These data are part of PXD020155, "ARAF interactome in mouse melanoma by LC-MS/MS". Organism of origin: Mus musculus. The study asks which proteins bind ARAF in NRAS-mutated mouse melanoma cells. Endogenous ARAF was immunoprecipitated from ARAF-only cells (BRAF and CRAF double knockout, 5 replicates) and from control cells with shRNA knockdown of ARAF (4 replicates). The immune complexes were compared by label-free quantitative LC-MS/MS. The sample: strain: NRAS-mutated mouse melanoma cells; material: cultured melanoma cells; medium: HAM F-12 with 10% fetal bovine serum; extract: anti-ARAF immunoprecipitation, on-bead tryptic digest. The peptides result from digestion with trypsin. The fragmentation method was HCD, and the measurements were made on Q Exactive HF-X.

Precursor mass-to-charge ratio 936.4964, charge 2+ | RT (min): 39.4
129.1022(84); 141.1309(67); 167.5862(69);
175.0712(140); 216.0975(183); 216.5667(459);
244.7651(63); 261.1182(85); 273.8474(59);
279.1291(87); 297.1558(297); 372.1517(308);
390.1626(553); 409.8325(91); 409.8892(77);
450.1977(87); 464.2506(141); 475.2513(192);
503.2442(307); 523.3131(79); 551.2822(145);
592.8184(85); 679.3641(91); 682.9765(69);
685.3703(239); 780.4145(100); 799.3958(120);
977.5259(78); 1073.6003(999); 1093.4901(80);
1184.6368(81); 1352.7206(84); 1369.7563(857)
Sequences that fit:
- SSSQIPAQPPVTKSPYGK (strong, 90%)
Molecular formula: C83H134N22O27 | Monoisotopic mass: 1870.9789 Da | Intensity explained: 76% | Bonds covered: 7 of 17 | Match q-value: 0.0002 | Taxon: Mus musculus | Measured neutral mass: 1870.978 Da | Order not shown by the fragments: S3-Q4, P6-Q8, P9-V11, T12-K13, P15-K18
Interpreted peaks:
464.2506 → y4+
551.2822 → y5+ +S
780.4145 → y7+ +TK
1073.6003 → y10+ +PPV
1369.7563 → y13+ +PAQ
685.3703 → y13++
175.0712 → b2+ +SS
390.1626 → b4+ +SQ
503.2442 → b5+ +I
799.3958 → b8+ +PAQ
129.1022 → y1-H2O+
1184.6368 → y11-NH3+
592.8184 → y11-NH3++
1352.7206 → y13-NH3+
372.1517 → b4-H2O+
475.2513 → a5+
216.0975 → internal SQ
297.1558 → internal PAQ